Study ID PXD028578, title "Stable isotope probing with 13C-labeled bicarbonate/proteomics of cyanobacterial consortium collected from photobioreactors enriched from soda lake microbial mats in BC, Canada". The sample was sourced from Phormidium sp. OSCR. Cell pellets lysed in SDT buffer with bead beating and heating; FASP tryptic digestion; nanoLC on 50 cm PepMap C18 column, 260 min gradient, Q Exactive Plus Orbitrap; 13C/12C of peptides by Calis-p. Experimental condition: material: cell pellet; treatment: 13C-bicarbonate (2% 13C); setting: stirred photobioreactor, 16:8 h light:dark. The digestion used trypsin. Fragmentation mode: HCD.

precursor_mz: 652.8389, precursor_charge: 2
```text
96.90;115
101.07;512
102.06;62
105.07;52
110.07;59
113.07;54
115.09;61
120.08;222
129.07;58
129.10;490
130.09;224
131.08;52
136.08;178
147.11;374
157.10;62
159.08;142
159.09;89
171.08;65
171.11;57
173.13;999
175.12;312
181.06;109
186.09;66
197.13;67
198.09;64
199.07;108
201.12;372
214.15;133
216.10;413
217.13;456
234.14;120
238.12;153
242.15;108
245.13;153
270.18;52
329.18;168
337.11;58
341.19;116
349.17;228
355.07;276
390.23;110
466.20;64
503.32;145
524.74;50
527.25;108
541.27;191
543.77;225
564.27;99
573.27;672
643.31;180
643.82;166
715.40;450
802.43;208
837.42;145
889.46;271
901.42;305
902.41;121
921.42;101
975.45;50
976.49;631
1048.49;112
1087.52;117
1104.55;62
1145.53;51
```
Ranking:
1. SLQSSSPDLSGVK [near certain, 99%]
Intensity explained: 44%; Bond coverage: 8 of 12; Precursor neutral mass: 1303.663 Da; Residues the ladder does not order: S1-L2, P7-D8, S10-V12
Peak annotations: 101.07 = imm(Q) | 129.10 = y(1)-18 | 130.09 = y(1)-17 | 147.11 = y(1) | 173.13 = a(2) | 201.12 = b(2) | 329.18 = b(3) | 390.23 = y(4) | 503.32 = y(5) | 543.77 = y(11)-18(2+) | 715.40 = y(7) | 802.43 = y(8) | 889.46 = y(9) | 976.49 = y(10) | 1087.52 = y(11)-17 | 1104.55 = y(11)